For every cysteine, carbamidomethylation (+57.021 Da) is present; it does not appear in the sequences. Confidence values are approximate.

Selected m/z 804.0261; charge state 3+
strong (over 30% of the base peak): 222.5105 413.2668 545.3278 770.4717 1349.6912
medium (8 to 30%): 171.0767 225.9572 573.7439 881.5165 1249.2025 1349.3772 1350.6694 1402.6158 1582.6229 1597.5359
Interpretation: AGFSTSNDQDDGDSDQPKPTSLK
Assignment confidence: weak
Precursor neutral mass: 2409.056 Da
Peaks accounted for: y5 at 545.3278 | y7 at 770.4717 | y8-NH3 at 881.5165

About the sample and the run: The sample was sourced from Verticillium dahliae JR2. Experimental condition: strain: JR2; material: mycelium; medium: potato dextrose medium; time: 72 h growth; extract: GFP-Trap affinity pull-down. Digested with trypsin. The measurements were made on Q Exactive HF. Charge deconvolution was applied to those fragments whose charge was readable.